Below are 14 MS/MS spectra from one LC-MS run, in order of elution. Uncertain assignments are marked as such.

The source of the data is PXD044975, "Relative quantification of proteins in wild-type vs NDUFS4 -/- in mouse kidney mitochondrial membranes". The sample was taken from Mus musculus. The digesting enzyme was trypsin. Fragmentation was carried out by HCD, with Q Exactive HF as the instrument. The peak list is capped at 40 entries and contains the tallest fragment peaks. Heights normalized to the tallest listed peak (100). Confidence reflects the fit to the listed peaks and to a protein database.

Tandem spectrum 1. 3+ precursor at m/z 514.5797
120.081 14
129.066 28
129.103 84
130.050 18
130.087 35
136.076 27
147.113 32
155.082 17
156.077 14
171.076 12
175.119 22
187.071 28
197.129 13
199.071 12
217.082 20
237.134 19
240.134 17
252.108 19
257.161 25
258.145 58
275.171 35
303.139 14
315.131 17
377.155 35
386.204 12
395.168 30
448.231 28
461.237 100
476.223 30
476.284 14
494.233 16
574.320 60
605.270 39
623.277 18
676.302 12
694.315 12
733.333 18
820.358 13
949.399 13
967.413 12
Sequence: EQHVEAGSELGEQK at M+1 - 99%
Molecular formula: C63H101N19O26
Explained intensity: 79%
Fragment ions:
int AG 129.066
y1-H2O 129.103
y1-NH3 130.087
y1 147.113
int GE 187.071
int SE-H2O 199.071
int SE 217.082
int HV 237.134
y2-H2O 257.161
y2-NH3 258.145
y2 275.171
b5-H2O^2 303.139
int GEQ 315.131
b3-H2O 377.155
y3-H2O 386.204
b3 395.168
y4 461.237
b4-H2O 476.223
b4 494.233
y5 574.320
b5-H2O 605.270
b5 623.277
b6-H2O 676.302
b6 694.315
b7-H2O 733.333
b8-H2O 820.358
b9-H2O 949.399
b9 967.413

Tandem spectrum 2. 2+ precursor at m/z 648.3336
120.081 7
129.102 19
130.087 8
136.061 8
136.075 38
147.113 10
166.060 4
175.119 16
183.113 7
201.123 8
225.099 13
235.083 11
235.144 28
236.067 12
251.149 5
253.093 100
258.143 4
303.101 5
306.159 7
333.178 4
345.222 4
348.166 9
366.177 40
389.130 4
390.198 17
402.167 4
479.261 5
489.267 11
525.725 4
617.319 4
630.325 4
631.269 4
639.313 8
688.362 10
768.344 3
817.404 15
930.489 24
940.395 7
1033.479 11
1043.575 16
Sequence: DHLIEAQVGGEK - 99%
Molecular formula: C55H90N16O20
Precursor error: +0.7 ppm
Explained intensity: 63%
From protein: Aconitate hydratase, mitochondrial (Aco2, Q99KI0)
Specificity: one end was not made by the enzyme
Fragment ions:
y1-H2O 129.102
y1-NH3 130.087
y1 147.113
a2 225.099
b2-H2O 235.083
int HL 251.149
b2 253.093
y2-H2O 258.143
y3 333.178
b3-H2O 348.166
b3 366.177
y4 390.198
b4 479.261
y5 489.267
y6 617.319
y7 688.362
y8 817.404
y9 930.489
y10 1043.575

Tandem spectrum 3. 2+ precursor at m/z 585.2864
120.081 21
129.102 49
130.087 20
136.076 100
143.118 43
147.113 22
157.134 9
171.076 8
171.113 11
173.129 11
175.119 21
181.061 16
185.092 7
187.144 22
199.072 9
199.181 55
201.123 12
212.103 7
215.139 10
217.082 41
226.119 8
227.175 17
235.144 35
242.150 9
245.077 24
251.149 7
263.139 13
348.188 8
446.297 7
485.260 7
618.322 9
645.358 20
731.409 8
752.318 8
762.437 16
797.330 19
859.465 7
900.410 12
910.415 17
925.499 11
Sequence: DEYSTQSLVK - 75%
Fragment ions:
y1-H2O 129.102
y1-NH3 130.087
Y immonium 136.076
y1 147.113
a2 217.082
b2 245.077
y4 446.297
y7 762.437
y8 925.499

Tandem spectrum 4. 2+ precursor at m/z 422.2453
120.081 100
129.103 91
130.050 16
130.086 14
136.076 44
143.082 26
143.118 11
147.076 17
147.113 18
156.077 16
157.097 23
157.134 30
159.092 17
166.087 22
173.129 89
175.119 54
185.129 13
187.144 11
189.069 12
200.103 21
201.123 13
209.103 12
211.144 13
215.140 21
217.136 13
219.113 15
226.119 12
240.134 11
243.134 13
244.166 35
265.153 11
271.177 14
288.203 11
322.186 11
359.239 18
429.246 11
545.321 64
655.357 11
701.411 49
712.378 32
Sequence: AAGVWLAR - 95%
Molecular formula: C39H62N12O9
Precursor error: -0.3 ppm
Explained intensity: 24%
From protein: Mitochondrial import receptor subunit TOM6 homolog (Tomm6, Q9CQN3)
Specificity: one end was not made by the enzyme
Fragment ions:
b2 143.082
W immonium 159.092
y1 175.119
b3 200.103
y3 359.239
y4 545.321
y6 701.411

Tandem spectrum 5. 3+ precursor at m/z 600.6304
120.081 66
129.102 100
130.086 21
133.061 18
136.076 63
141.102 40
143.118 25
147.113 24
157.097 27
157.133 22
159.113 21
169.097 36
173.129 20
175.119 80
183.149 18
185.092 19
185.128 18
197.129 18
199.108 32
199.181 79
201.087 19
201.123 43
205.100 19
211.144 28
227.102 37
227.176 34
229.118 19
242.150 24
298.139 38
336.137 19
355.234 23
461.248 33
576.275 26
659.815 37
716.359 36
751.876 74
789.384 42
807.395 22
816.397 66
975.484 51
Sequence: APEALTEEEQEELRR - 90%
Molecular formula: C74H122N22O30
Precursor error: -0.2 ppm
Explained intensity: 30%
From protein: Tumor protein D52 (Tpd52, Q62393)
Specificity: one end was not made by the enzyme
Fragment ions:
a2 141.102
b2 169.097
y1 175.119
b3 298.139
y10^2 659.815
y11^2 716.359
y12^2 751.876
y13-H2O^2 807.395
y13^2 816.397

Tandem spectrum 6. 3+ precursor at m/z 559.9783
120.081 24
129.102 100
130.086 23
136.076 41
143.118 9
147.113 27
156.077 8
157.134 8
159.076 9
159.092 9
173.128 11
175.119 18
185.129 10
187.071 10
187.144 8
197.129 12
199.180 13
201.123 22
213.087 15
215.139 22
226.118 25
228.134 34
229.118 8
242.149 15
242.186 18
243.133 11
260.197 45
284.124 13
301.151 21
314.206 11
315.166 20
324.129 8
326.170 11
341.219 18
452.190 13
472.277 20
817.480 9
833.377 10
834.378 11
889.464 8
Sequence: ADHQIETGLLKPDLK - 90%
Molecular formula: C74H124N20O24
Precursor error: +2.0 ppm
Explained intensity: 41%
From protein: Electrogenic sodium bicarbonate cotransporter 1 (Slc4a4, O88343)
Specificity: one end was not made by the enzyme
Fragment ions:
y1-H2O 129.102
y1-NH3 130.086
y1 147.113
a2 159.076
b2 187.071
y2-H2O 242.186
y2 260.197
b3 324.129
int PDL 326.170
b4 452.190
y4 472.277
b8-H2O 834.378

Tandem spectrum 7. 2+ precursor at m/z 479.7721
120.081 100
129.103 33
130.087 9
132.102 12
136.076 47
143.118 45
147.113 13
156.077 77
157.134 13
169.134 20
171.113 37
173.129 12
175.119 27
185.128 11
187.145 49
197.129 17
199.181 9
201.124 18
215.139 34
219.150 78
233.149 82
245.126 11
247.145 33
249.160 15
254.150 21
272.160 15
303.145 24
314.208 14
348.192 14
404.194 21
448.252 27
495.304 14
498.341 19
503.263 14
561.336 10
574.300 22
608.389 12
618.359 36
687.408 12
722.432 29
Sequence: VATLAVTFH - 99%
Molecular formula: C45H71N11O12
Precursor error: +1.3 ppm
Explained intensity: 35%
From protein: Mpv17-like protein (Mpv17l, Q99MS3)
Specificity: one end was not made by the enzyme
Fragment ions:
F immonium 120.081
a2 143.118
y1 156.077
b2 171.113
b3-H2O 254.150
b3 272.160
y2 303.145
int VTF 348.192
y3 404.194
y4 503.263
y5 574.300

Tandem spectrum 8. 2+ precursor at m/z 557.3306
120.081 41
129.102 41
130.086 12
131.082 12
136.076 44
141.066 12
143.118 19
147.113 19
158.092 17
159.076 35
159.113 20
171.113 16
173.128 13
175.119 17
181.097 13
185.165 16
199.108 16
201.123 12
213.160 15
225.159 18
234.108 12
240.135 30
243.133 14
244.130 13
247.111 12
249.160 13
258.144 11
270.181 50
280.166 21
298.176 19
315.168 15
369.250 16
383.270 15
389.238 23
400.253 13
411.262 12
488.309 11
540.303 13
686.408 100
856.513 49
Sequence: ASVGLPTVLEK - 99%
Molecular formula: C50H88N12O16
Precursor error: +2.3 ppm
Explained intensity: 59%
From protein: Peroxisomal bifunctional enzyme (Ehhadh, Q9DBM2)
Specificity: one end was not made by the enzyme
Fragment ions:
y1-H2O 129.102
y1-NH3 130.086
a2 131.082
b2-H2O 141.066
y1 147.113
b2 159.076
b3-H2O 240.135
int SVG 244.130
b3 258.144
int VGL 270.181
int PTV-H2O 280.166
int PTV 298.176
b4 315.168
y3 389.238
y7^2 400.253
int LPTV 411.262
y4 488.309
int PTVLE 540.303
y6 686.408
y8 856.513

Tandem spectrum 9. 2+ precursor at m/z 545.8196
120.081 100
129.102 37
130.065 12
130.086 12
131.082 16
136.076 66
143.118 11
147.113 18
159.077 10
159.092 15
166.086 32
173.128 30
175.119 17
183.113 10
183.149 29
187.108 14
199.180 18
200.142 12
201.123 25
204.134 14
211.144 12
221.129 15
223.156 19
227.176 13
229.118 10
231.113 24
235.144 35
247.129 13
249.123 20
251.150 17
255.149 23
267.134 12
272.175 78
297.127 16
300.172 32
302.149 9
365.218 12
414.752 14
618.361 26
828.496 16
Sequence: YVPLGPFLGK - 75%
Fragment ions:
F immonium 120.081
y1-H2O 129.102
y1-NH3 130.086
Y immonium 136.076
y1 147.113
y2-NH3 187.108
y2 204.134
a2 235.144
int GPF 302.149
int PLGP 365.218
y8^2 414.752
y6 618.361
y8 828.496

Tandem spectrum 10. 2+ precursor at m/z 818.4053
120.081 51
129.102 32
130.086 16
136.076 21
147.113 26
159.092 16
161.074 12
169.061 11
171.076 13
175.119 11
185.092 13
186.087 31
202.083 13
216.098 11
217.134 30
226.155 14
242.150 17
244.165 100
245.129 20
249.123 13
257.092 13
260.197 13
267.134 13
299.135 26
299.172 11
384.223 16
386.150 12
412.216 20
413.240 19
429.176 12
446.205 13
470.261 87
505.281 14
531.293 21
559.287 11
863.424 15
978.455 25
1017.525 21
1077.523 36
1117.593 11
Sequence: FPSNIVDSAAENMIK - 99%
Molecular formula: C71H114N18O24S
Precursor error: -0.8 ppm
Explained intensity: 43%
From protein: Succinate--CoA ligase [ADP-forming] subunit beta, mitochondrial (Sucla2, Q9Z2I9)
Specificity: one end was not made by the enzyme
Fragment ions:
F immonium 120.081
y1-H2O 129.102
y1-NH3 130.086
y1 147.113
a2 217.134
b2 245.129
y2 260.197
int PSN 299.135
int PSNI 412.216
b4-NH3 429.176
b4 446.205
y4 505.281
a5 531.293
b5 559.287
y8 863.424
y9 978.455
y10 1077.523

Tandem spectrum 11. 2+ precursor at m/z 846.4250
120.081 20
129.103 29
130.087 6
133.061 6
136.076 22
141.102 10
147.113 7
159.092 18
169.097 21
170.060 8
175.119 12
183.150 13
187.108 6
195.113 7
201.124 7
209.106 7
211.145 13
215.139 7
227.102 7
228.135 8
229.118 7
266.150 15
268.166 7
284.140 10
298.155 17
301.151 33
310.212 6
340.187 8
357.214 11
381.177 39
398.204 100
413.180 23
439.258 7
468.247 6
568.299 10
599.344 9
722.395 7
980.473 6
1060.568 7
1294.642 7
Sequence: WKPWEPLVEEPPAN - 60%
Fragment ions:
y1 133.061
W immonium 159.092
int PPA 266.150
b2-NH3 298.155
y3 301.151
int PLV 310.212
int EPL 340.187
y4-NH3 381.177
y4 398.204
int PWE 413.180
int EPLV 439.258
int PLVEE 568.299
b10 1294.642

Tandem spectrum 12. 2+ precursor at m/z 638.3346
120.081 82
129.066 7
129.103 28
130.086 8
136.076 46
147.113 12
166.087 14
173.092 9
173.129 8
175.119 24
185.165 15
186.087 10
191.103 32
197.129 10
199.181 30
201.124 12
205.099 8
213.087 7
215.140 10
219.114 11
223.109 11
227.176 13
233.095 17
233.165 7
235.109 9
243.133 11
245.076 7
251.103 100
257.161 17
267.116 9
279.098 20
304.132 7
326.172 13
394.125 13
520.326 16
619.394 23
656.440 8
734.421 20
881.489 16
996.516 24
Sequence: GAGVTLNVLEMTA - 45%
Fragment ions:
b2 129.066
y2-H2O 173.092
b3 186.087
y2 191.103
y3-H2O 304.132

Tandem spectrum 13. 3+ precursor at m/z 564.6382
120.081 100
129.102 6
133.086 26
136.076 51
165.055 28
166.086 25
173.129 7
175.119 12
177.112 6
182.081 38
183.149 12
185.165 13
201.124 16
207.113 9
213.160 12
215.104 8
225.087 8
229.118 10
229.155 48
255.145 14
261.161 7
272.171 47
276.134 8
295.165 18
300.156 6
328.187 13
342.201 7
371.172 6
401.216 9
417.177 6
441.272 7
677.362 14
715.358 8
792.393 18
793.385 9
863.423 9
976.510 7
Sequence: VDILFQLADLYEPR - 99%
Molecular formula: C79H122N18O23
Precursor error: -0.1 ppm
Explained intensity: 56%
From protein: Electrogenic aspartate/glutamate antiporter SLC25A13, mitochondrial (Slc25a13, Q9QXX4)
Specificity: one end was not made by the enzyme
Fragment ions:
F immonium 120.081
Y immonium 136.076
y1 175.119
int DI-CO 201.124
b2 215.104
int DI 229.118
y2-NH3 255.145
int LF 261.161
y2 272.171
int FQ 276.134
int LAD 300.156
b3 328.187
int DIL 342.201
y3 401.216
b4 441.272
y5 677.362
y6 792.393
y7 863.423
y8 976.510

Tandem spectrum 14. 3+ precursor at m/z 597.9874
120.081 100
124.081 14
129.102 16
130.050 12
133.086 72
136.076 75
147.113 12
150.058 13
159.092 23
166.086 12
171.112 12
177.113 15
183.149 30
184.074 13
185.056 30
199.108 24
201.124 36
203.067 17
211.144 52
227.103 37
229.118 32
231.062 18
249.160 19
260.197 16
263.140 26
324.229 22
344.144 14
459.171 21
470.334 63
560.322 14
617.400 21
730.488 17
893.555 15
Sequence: DDLDLTPEYLFPLLK - 99%
Molecular formula: C85H130N16O26
Precursor error: +3.4 ppm
Explained intensity: 73%
From protein: Mitochondrial Rho GTPase 1 (Rhot1, Q8BG51)
Specificity: one end was not made by the enzyme
Fragment ions:
F immonium 120.081
y1-H2O 129.102
Y immonium 136.076
y1 147.113
int TP-CO 171.112
int PL-CO 183.149
int TP 199.108
int DL-CO 201.124
a2 203.067
int PL 211.144
int PE 227.103
int DL 229.118
b2 231.062
y2 260.197
int PLL 324.229
b3 344.144
b4 459.171
y4 470.334
y9^2 560.322
y5 617.400
y6 730.488
y7 893.555